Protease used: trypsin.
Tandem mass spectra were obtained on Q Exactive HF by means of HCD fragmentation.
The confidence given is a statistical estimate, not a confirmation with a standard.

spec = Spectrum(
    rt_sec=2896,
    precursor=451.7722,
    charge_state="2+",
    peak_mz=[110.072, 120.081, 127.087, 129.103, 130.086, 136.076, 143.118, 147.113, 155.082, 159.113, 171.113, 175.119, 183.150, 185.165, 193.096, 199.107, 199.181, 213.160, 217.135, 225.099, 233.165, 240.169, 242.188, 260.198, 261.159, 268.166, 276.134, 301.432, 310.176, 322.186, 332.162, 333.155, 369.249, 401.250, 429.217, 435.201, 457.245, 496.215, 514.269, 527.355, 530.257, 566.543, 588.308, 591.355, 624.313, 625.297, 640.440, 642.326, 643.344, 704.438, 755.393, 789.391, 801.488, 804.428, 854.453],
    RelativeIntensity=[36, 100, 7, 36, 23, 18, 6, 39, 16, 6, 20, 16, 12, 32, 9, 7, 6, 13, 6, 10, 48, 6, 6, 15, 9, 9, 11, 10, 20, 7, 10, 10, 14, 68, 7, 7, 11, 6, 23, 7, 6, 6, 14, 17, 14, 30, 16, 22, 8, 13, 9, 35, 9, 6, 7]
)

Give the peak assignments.
m/z 147.113: y1 +K
m/z 260.198: y2 +L
m/z 591.355: y5 +M(ox)AI
m/z 704.438: y6 +L
m/z 801.488: y7 +P
m/z 401.250: y7^2
m/z 199.107: b2 +TP
m/z 530.257: b5 +LM(ox)A
m/z 643.344: b6 +I
m/z 129.103: y1-H2O
m/z 130.086: y1-NH3
m/z 242.188: y2-H2O
m/z 527.355: y5-CH4SO
m/z 640.440: y6-CH4SO
m/z 369.249: y7-CH4SO^2
m/z 171.113: a2
m/z 332.162: int. LM(ox)A
m/z 429.217: int. PLM(ox)A

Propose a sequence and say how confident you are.
TPLM(ox)AILK
Match probability: 99%

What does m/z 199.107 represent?
The ion b2 gives the peak at m/z 199.107; it corresponds to the first 2 residues (TP), charge 1+.

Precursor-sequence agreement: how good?
Calc. m/z 451.7726, error -0.9 ppm.

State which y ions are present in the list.
y1, y2, y5, y6 and y7.